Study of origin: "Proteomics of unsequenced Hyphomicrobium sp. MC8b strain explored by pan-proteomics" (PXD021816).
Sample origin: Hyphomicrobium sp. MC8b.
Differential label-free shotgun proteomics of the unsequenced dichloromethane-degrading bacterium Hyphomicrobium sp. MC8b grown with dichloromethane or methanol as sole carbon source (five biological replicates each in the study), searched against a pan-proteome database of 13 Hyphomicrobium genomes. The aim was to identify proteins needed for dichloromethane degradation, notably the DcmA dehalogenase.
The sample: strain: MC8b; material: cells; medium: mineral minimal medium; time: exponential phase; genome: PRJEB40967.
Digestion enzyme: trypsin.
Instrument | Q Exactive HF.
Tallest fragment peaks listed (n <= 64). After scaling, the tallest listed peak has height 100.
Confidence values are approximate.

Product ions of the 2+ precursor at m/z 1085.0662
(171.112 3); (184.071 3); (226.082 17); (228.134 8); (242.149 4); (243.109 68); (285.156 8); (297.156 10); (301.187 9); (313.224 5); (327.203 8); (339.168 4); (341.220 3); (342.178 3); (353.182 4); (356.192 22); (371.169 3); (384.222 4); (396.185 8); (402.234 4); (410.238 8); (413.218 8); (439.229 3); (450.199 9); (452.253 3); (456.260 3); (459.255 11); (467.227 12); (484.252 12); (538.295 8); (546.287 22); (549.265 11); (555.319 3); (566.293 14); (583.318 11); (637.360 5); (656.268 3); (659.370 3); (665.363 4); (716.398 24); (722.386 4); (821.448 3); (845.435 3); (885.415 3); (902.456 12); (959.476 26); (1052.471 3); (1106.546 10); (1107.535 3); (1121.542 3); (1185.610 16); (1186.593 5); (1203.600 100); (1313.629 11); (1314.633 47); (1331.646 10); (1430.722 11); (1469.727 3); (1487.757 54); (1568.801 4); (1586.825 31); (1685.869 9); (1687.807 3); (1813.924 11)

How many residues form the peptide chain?
A total of 23 residues.

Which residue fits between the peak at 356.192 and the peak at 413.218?
The distance between the peaks is 57.026, which fits the residue mass of glycine (G), 57.021.

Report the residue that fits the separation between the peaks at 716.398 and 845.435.
Peak-to-peak difference 129.037; matches glutamate (E), residue mass 129.043.

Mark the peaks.
- 301.187: y3+ +GPK
- 402.234: y4+ +T
- 459.255: y5+ +G
- 546.287: y6+ +S
- 659.370: y7+ +L
- 716.398: y8+ +G
- 845.435: y9+ +E
- 902.456: y10+ +G
- 959.476: y11+ +G
- 1106.546: y12+ +F
- 1203.600: y13+ +P
- 1331.646: y14+ +Q
- 1430.722: y15+ +V
- 1487.757: y16+ +G
- 1586.825: y17+ +V
- 1685.869: y18+ +V
- 1813.924: y20+ +GA
- 243.109: b2+ +NQ
- 356.192: b3+ +I
- 413.218: b4+ +G
- 484.252: b5+ +A
- 583.318: b6+ +V
- 384.222: y4-H2O+
- 1314.633: y14-NH3+
- 1469.727: y16-H2O+
- 1568.801: y17-H2O+
- 226.082: b2-NH3+
- 339.168: b3-NH3+
- 396.185: b4-NH3+
- 467.227: b5-NH3+
- 566.293: b6-NH3+
- 665.363: b7-NH3+
- 722.386: b8-NH3+
- 821.448: b9-NH3+
- 171.112: int. IG
- 228.134: int. VQ
- 242.149: int. QI
- 285.156: int. GVQ
- 327.203: int. GAVV
- 341.220: int. IGAV

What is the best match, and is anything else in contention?
NQIGAVVGVQPFGGEGLSGTGPK (secure)